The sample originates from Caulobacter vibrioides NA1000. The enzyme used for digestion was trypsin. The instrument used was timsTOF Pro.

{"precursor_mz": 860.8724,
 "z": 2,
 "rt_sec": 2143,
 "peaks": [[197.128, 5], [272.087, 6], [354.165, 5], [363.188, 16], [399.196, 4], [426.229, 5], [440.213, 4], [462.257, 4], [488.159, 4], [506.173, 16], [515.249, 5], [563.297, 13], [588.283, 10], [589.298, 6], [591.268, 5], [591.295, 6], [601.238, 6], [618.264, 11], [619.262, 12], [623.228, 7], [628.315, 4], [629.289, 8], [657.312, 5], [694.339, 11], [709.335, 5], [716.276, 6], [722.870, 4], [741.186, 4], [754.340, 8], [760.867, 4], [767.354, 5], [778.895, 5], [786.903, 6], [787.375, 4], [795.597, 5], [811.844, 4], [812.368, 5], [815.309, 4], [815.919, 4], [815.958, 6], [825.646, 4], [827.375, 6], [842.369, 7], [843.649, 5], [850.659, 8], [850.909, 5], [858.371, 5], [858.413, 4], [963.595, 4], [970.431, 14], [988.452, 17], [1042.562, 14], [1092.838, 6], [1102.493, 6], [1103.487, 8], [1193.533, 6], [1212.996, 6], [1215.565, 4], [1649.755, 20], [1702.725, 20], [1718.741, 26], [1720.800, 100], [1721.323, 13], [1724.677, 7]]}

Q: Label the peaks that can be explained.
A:
363.188  y3
462.257  y4
563.297  y5
694.339  y6
988.452  y8
1102.493  y9
1215.565  y10
506.173  b5
619.262  b6
970.431  y8-H2O
272.087  b3-H2O
488.159  b5-H2O
601.238  b6-H2O
716.276  b7-NH3
1103.487  y9 13C

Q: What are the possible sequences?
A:
1. SSDTDINYMMTVTKD - 99%

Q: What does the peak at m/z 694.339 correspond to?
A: mz=694.339; ion=y6; description=the last 6 residues (MTVTKD), charge 1+

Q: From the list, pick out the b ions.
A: b5 and b6.